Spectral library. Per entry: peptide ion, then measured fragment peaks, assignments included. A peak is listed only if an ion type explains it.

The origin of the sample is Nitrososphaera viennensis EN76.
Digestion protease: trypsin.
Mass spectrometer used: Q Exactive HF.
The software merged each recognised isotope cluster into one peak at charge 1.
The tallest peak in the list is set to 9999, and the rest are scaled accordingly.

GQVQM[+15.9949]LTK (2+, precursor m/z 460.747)
72.08[1774] "V immonium"
84.08[2192] "K-NH3 immonium"
86.10[3249] "L/I immonium"
129.10[9999] "y1-H2O+"
130.09[1055] "y1-NH3+"
147.11[2126] "y1+"
169.06[2389] "b2-NH3+"
186.09[5029] "b2+"
248.16[2063] "y2+"
508.28[845] "y4+"
572.34[901] "y5-CH4SO+"
619.31[1015] "y5-NH3+"
636.34[1653] "y5+"
671.41[2047] "y6-CH4SO+"
735.41[2685] "y6+"
Confidence in the match: 99%

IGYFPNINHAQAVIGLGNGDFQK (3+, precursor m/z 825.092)
171.11[951] "b2+"
212.10[665] "internal PN"
334.18[4736] "b3+"
422.24[1350] "y3+"
453.25[1908] "a4+"
481.24[620] "b4+"
576.29[893] "internal PNINH"
594.29[819] "y5+"
647.33[1078] "internal PNINHA"
708.33[692] "y6+"
765.35[4360] "y7+"
878.44[1553] "y8+"
935.46[7270] "y9+"
1048.54[4665] "y10+"
1147.61[1357] "y11+"
1218.65[1367] "y12+"
1255.62[807] "b11+"
1326.66[1512] "b12+"
1346.71[964] "y13+"
1417.75[1199] "y14+"
1425.73[1127] "b13+"
1554.80[1178] "y15+"
1668.84[942] "y16+"
1895.97[663] "y18+"
1976.00[2173] "y19-NH3+"
1993.03[9999] "y19+"
2140.10[2407] "y20+"
2360.18[1876] "y22+"
Confidence in the match: 99%